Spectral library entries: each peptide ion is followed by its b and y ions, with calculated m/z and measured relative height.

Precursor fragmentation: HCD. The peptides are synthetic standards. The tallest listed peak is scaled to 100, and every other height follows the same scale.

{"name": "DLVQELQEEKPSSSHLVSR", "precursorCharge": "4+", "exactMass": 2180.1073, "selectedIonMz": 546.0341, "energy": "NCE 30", "ions": [[175.119,4,"y1"],[229.118,100,"b2"],[262.151,5,"y2"],[306.185,8,"y5^2"],[323.842,2,"y9^3"],[328.187,20,"b3"],[349.701,3,"y6^2"],[361.219,15,"y3"],[436.733,4,"y8^2"],[456.245,3,"b4"],[474.303,18,"y4"],[485.259,46,"y9^2"],[532.950,29,"y14^3"],[549.307,16,"y10^2"],[575.964,59,"y15^3"],[607.639,15,"b16^3"],[611.362,6,"y5"],[613.828,16,"y11^2"],[618.650,59,"y16^3"],[640.662,13,"b17^3"],[651.673,51,"y17^3"],[655.335,3,"b11^2"],[678.349,32,"y12^2"],[698.394,6,"y6"],[742.379,33,"y13^2"],[785.426,3,"y7"],[798.921,41,"y14^2"],[863.442,53,"y15^2"],[872.458,5,"y8"],[927.471,8,"y16^2"],[969.511,37,"y9"]]}

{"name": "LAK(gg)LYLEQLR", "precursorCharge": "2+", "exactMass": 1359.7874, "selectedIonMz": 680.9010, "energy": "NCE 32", "ions": [[175.119,8,"y1"],[185.128,4,"b2"],[288.203,5,"y2"],[416.262,11,"y3"],[427.266,47,"b3"],[540.350,11,"b4"],[545.304,21,"y4"],[588.840,21,"y8^2"],[624.359,8,"y9^2"],[658.388,35,"y5"],[703.414,5,"b5"],[816.498,2,"b6"],[821.452,100,"y6"],[934.536,89,"y7"],[945.540,1,"b7"],[1073.599,1,"b8"],[1176.674,15,"y8"],[1247.711,4,"y9"]]}

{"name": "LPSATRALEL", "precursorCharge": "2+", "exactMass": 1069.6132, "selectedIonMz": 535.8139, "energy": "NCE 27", "ions": [[132.102,4,"y1"],[211.144,8,"b2"],[261.145,2,"y2"],[298.176,2,"b3"],[349.203,1,"b7^2"],[405.745,2,"b8^2"],[470.261,18,"b5"],[479.272,100,"y9^2"],[601.367,1,"y5"],[697.399,2,"b7"],[702.414,4,"y6"],[773.452,4,"y7"],[810.483,4,"b8"],[860.484,22,"y8"],[939.526,3,"b9"],[957.536,8,"y9"]]}

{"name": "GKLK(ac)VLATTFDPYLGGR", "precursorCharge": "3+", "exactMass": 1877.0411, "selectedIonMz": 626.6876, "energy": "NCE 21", "ions": [[186.124,2,"b2"],[289.162,12,"y3"],[331.685,65,"y6^2"],[376.755,4,"b7^2"],[389.198,16,"y7^2"],[402.246,8,"y4"],[427.279,6,"b8^2"],[462.732,8,"y8^2"],[477.803,8,"b9^2"],[513.256,6,"y9^2"],[551.337,4,"b10^2"],[563.780,7,"y10^2"],[565.309,7,"y5"],[568.382,13,"b5"],[608.850,28,"b11^2"],[657.377,2,"b12^2"],[662.362,100,"y6"],[681.466,13,"b6"],[738.909,2,"b13^2"],[752.503,21,"b7"],[777.389,54,"y7"],[795.451,3,"b14^2"],[853.551,17,"b8"],[924.457,33,"y8"],[954.598,15,"b9"],[1025.505,8,"y9"],[1101.667,5,"b10"],[1126.553,4,"y10"],[1216.694,20,"b11"]]}

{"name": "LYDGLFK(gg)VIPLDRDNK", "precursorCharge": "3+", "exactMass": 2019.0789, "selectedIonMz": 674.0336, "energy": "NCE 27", "ions": [[147.113,2,"y1"],[261.156,10,"y2"],[277.155,15,"b2"],[392.182,6,"b3"],[429.227,18,"y7^2"],[449.203,3,"b4"],[485.769,4,"y8^2"],[525.785,1,"b8^2"],[532.284,3,"y4"],[535.304,2,"y9^2"],[562.287,3,"b5"],[582.327,3,"b9^2"],[647.311,2,"y5"],[656.373,7,"y10^2"],[709.356,2,"b6"],[729.907,18,"y11^2"],[760.395,2,"y6"],[786.449,4,"y12^2"],[814.960,28,"y13^2"],[857.448,78,"y7"],[872.473,100,"y14^2"],[880.473,4,"b14^2"],[937.494,3,"b15^2"],[951.493,4,"b7"],[954.005,37,"y15^2"],[970.532,12,"y8"],[1050.562,19,"b8"],[1069.600,7,"y9"],[1163.646,4,"b9"],[1311.738,1,"y10"]]}

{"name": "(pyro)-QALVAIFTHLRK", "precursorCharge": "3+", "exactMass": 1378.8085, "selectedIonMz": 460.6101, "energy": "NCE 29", "ions": [[147.113,1,"y1"],[183.076,3,"b2"],[277.182,3,"y4^2"],[296.160,9,"b3"],[303.214,2,"y2"],[327.706,5,"y5^2"],[395.229,8,"b4"],[401.240,27,"y6^2"],[416.298,4,"y3"],[457.782,24,"y7^2"],[466.266,3,"b5"],[493.301,100,"y8^2"],[542.835,36,"y9^2"],[553.357,7,"y4"],[599.377,5,"y10^2"],[654.405,13,"y5"],[801.473,16,"y6"],[914.557,2,"y7"],[985.594,2,"y8"]]}

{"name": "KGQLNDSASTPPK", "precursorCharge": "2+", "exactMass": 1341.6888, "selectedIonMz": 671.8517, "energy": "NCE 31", "ions": [[147.113,3,"y1"],[186.124,2,"b2"],[244.166,21,"y2"],[314.182,3,"b3"],[341.218,100,"y3"],[427.266,4,"b4"],[442.266,5,"y4"],[529.298,2,"y5"],[600.335,2,"y6"],[656.336,8,"b6"],[687.367,10,"y7"],[743.368,2,"b7"],[802.394,4,"y8"],[814.405,5,"b8"],[901.437,6,"b9"],[916.437,11,"y9"],[1002.485,41,"b10"],[1029.521,7,"y10"],[1099.538,2,"b11"],[1157.580,2,"y11"],[1214.601,13,"y12"]]}

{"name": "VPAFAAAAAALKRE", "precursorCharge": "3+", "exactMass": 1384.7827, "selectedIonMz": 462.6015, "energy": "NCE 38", "ions": [[148.060,3,"y1"],[197.128,24,"b2"],[216.632,1,"y3^2"],[268.166,7,"b3"],[273.174,12,"y4^2"],[304.162,21,"y2"],[308.692,25,"y5^2"],[344.211,30,"y6^2"],[379.730,31,"y7^2"],[415.248,39,"y8^2"],[432.257,52,"y3"],[450.767,41,"y9^2"],[486.285,39,"y10^2"],[545.341,67,"y4"],[557.308,6,"b6"],[559.819,26,"y11^2"],[595.338,18,"y12^2"],[616.378,97,"y5"],[628.345,5,"b7"],[643.864,2,"y13^2"],[687.415,100,"y6"],[699.382,2,"b8"],[758.452,91,"y7"],[829.489,71,"y8"],[900.526,61,"y9"],[954.541,2,"b11"],[971.563,46,"y10"],[1118.632,11,"y11"],[1189.669,6,"y12"]]}

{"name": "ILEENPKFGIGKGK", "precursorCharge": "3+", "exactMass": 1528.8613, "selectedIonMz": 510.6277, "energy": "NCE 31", "ions": [[147.113,3,"y1"],[204.134,9,"y2"],[227.175,15,"b2"],[332.229,2,"y3"],[356.218,3,"b3"],[389.251,11,"y4"],[466.290,1,"y9^2"],[485.261,3,"b4"],[502.335,3,"y5"],[523.311,100,"y10^2"],[559.356,15,"y6"],[587.833,7,"y11^2"],[652.354,30,"y12^2"],[706.425,16,"y7"],[708.896,35,"y13^2"],[1028.541,1,"b9"],[1045.615,16,"y10"],[1174.658,2,"y11"]]}